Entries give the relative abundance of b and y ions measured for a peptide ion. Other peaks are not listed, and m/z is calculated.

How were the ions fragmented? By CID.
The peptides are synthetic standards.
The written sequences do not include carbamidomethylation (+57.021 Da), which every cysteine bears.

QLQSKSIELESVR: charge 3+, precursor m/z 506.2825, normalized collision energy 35
302.1767 | 5000 (y5^2+)
361.2194 | 7499 (y3)
366.6980 | 1250 (y6^2+)
370.2085 | 1250 (b3)
457.2405 | 1250 (b4)
490.2620 | 9999 (y4)
530.8035 | 1250 (y9^2+)
574.3195 | 8749 (y10^2+)
603.3461 | 7499 (y5)
638.3488 | 8749 (y11^2+)
732.3887 | 3750 (y6)

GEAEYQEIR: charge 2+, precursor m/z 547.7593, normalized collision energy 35
175.1190 | 1200 (y1)
187.0713 | 1999 (b2)
258.1085 | 1700 (b3)
288.2030 | 3200 (y2)
354.6874 | 300 (y5^2+)
387.1510 | 2600 (b4)
417.2456 | 3501 (y3)
419.2087 | 200 (y6^2+)
454.7273 | 7997 (y7^2+)
519.2485 | 100 (y8^2+)
550.2144 | 200 (b5)
678.2729 | 1500 (b6)
708.3675 | 9999 (y5)
807.3156 | 1300 (b7)
837.4101 | 4399 (y6)
908.4472 | 6000 (y7)
920.3996 | 2400 (b8)

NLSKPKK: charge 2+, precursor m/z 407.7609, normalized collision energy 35
147.1128 | 1708 (y1)
228.1343 | 3415 (b2)
294.1974 | 366 (y5^2+)
315.1663 | 732 (b3)
334.7081 | 244 (b6^2+)
350.7394 | 1219 (y6^2+)
372.2605 | 1830 (y3)
443.2613 | 610 (b4)
500.3555 | 3049 (y4)
587.3875 | 9999 (y5)
668.4090 | 4633 (b6)
700.4716 | 244 (y6)